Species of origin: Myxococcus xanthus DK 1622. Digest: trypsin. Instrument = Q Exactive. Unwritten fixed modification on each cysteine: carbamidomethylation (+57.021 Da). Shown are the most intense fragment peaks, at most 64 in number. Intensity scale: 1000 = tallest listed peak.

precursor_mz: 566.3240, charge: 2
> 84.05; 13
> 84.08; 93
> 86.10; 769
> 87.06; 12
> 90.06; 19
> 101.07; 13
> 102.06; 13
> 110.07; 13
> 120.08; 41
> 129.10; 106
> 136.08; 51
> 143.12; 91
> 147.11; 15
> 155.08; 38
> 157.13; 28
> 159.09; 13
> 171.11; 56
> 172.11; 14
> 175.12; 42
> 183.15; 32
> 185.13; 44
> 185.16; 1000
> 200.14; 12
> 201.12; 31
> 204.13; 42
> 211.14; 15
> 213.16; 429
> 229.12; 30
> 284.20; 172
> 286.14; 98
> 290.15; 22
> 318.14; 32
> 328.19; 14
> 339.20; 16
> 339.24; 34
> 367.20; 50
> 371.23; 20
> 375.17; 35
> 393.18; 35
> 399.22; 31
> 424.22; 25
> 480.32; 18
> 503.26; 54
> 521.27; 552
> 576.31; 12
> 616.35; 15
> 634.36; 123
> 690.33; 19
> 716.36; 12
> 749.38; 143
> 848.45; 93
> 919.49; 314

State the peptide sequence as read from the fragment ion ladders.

The precursor ion at m/z 566.3240 carries charge 2+, so its neutral mass is 1130.633 Da.

y series | from C-terminus | start H2O + H+ (19.018):
y1 147.11: +128.09 = K
y2 204.13: +57.02 = G
y3 367.20: +163.07 = Y
y4 424.22: +57.02 = G
y5 521.27: +97.05 = P
y6 634.36: +113.09 = L/I
y7 749.38: +115.02 = D
y8 848.45: +99.07 = V
y9 919.49: +71.04 = A
Gap between the last y ion and the whole peptide (MH+): 212.15 = a mass that would fit L/I + V

b ladder from the N-terminus, baseline proton = 1.007:
b2 213.16: +212.15 = a mass that would fit L/I + V
b3 284.20: +71.04 = A

Reading, N- to C-terminus: (212.15 Da)AVDLPGYGK (unresolved stretches are given as masses). L is written for L/I.

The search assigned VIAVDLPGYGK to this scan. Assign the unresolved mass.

The gap of 212.15 is VI, calculated 212.152.
Its calculated mass is 1130.634 Da, and the precursor gives 1130.633.

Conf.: 0.99
Marked peaks:
m/z 84.08: imm. K-NH3
m/z 86.10: imm. L/I
m/z 129.10: y1-H2O
m/z 136.08: imm. Y
m/z 143.12: int(AV-CO)
m/z 147.11: y1
m/z 155.08: int(PG)
m/z 157.13: int(IA-CO)
m/z 171.11: int(AV)
m/z 183.15: int(LP-CO)
m/z 185.13: int(IA)
m/z 185.16: a2
m/z 201.12: int(DL-CO)
m/z 204.13: y2
m/z 211.14: int(LP)
m/z 213.16: b2
m/z 229.12: int(DL)
m/z 284.20: b3
m/z 286.14: int(AVD)
m/z 318.14: int(PGY)
m/z 328.19: int(VDL)
m/z 367.20: y3
m/z 375.17: int(PGYG)
m/z 399.22: int(IAVD)
m/z 424.22: y4
m/z 521.27: y5
m/z 634.36: y6
m/z 749.38: y7
m/z 848.45: y8
m/z 919.49: y9